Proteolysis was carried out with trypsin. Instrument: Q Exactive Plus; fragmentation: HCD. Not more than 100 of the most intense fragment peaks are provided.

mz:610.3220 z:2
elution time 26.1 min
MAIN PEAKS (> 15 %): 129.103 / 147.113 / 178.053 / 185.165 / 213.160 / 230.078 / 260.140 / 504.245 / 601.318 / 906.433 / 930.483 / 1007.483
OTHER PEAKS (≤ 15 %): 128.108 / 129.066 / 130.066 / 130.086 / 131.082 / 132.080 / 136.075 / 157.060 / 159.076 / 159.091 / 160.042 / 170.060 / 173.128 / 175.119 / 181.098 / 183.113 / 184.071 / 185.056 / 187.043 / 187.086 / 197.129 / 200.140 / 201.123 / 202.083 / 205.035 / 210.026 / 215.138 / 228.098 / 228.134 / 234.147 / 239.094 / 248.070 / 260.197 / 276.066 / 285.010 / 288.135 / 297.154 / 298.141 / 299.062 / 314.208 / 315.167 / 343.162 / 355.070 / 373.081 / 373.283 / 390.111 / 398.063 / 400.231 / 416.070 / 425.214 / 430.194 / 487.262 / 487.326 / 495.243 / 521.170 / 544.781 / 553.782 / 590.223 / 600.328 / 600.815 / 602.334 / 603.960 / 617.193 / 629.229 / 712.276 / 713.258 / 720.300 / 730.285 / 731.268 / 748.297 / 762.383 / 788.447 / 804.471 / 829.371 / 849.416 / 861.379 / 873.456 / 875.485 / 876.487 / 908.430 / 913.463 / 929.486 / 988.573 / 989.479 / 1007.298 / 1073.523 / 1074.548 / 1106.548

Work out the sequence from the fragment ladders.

Charge 2+ and m/z 610.3220 put the neutral mass of the precursor at 1218.629 Da.

From a start of water plus a proton (19.018), the y ions read from the C-terminal end:
y1 147.113: +128.095 = K
y2 260.197: +113.084 = L/I
y3 373.283: +113.086 = L/I
y4 487.326: +114.043 = N
y6 762.383: +275.057 = a gap that could be C(+57.02) + D
y7 849.416: +87.033 = S
y8 906.433: +57.017 = G
y9 1007.483: +101.050 = T
y10 1106.548: +99.065 = V
End of the y ladder to MH+: 113.09 = L/I

b series, N-terminal residue first, counted from a proton (1.007):
b2 213.160: +212.153 = a gap that could be L/I + V
b3 314.208: +101.048 = T
b? 1073.523: +759.315 = an unread stretch
MH+ minus water minus the last b ion: 128.10 = K

From these steps alone: LVTGS[275.057]NLLK. I and L are not distinguished.

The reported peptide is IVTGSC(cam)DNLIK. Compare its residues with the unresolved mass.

275.057: C(cam)D, 275.058 by calculation
Whole peptide: calculated 1218.628 Da, measured 1218.629.

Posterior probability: 99%
Labelled peaks: 147.113 = y1; 260.197 = y2; 373.283 = y3; 487.326 = y4; 762.383 = y6; 849.416 = y7; 425.214 = y7++; 906.433 = y8; 1007.483 = y9; 504.245 = y9++; 1106.548 = y10; 553.782 = y10++; 213.160 = b2; 314.208 = b3; 1073.523 = b10; 129.103 = y1-H2O; 130.086 = y1-NH3; 989.479 = y9-H2O; 495.243 = y9-H2O++; 544.781 = y10-H2O++; 185.165 = a2; 601.318 = precursor-H2O++; 131.082 = internal TG-CO; 159.076 = internal TG; 173.128 = internal VT-CO; 183.113 = internal VT-H2O; 200.140 = internal NL-CO; 201.123 = internal VT; 202.083 = internal DN-CO; 228.134 = internal NL; 230.078 = internal DN; 248.070 = internal SC(cam); 276.066 = internal C(cam)D; 343.162 = internal DNL; 390.111 = internal C(cam)DN